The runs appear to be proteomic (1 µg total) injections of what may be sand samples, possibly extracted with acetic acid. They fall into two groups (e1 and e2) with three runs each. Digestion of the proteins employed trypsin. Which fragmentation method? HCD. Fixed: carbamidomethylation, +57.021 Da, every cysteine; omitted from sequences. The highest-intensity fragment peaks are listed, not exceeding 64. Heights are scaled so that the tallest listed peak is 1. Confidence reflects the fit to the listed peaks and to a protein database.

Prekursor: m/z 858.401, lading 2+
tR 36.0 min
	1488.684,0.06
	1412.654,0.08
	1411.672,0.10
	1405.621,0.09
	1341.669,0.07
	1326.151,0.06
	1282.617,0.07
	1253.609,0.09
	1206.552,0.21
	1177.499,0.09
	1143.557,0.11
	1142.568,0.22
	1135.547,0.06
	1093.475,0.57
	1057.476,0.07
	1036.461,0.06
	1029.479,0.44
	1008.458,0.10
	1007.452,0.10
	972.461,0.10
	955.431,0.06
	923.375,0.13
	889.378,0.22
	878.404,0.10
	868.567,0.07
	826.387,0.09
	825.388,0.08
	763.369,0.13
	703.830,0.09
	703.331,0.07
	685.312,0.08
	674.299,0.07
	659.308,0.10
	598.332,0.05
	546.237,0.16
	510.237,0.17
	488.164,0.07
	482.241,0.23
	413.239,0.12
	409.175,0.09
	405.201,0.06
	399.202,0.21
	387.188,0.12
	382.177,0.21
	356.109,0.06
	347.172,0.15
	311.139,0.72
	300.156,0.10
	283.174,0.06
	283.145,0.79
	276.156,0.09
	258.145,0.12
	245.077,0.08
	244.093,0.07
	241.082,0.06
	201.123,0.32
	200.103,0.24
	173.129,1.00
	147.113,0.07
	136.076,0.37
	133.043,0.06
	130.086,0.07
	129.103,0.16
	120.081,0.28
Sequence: YFAQIGFSQQHM[Oxidation]DK 0.99
Elemental formula: C77H110N20O23S
Cleavages seen: 10 of 13
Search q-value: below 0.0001
Measured neutral mass: 1714.787 Da
Residues the ladder does not order: Y1-F2, S8-Q9, M12-D13
Annotation: a2+ (283.145); b2+ (311.139); y9+ (1093.475); y9-CH4SO+ (1029.479); imm(Y) (136.076); imm(F) (120.081); internal-AQ (200.103); a4+ (482.241); y7+ (889.378); y10-CH4SO+ (1142.568); y10+ (1206.552); b3+ (382.177); b4+ (510.237); y4+ (546.237); y1-H2O+ (129.103); internal-FAQ (347.172); y8-CH4SO+ (972.461); y11-NH3++ (659.308); y3+ (409.175); y12++ M+1 (703.830); y7-CH4SO+ (825.388); y1-NH3+ (130.086); y5+ (674.299); y12++ (703.331); y1+ (147.113); y8+ (1036.461)